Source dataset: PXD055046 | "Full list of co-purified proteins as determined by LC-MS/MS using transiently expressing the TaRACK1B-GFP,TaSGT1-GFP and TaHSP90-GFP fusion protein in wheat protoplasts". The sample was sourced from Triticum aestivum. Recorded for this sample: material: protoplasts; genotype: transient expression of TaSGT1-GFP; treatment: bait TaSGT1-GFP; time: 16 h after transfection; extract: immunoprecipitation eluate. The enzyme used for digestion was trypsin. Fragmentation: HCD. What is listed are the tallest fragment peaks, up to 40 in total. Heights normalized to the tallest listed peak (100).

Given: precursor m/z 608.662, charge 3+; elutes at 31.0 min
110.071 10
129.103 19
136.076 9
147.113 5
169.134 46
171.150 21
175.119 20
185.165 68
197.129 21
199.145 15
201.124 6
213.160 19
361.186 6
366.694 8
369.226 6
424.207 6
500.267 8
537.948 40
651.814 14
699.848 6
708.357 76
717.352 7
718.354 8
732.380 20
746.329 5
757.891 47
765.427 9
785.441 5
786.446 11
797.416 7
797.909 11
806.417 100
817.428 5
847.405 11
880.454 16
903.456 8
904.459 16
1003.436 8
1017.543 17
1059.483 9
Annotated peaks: int VP-CO = 169.13, y(1) = 175.12, a(2) = 185.17, int VP = 197.13, int LS = 201.12, b(2) = 213.16, y(3) = 361.19, y(6)^2 = 366.69, y(7)^2 = 424.21, y(14)^3 = 537.95, y(11)^2 = 651.81, y(12)-NH3^2 = 699.85, y(12)^2 = 708.36, y(6) = 732.38, y(13)^2 = 757.89, y(14)-H2O^2 = 797.42, y(14)-NH3^2 = 797.91, y(14)^2 = 806.42, y(7) = 847.41, y(9) = 1059.48
Shortlist:
  IVPVLSRPDDGWKGER (confidence 0.99)
Modified residues: none | Matched intensity: 72% | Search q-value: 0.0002 | Neutral mass: 1822.964 Da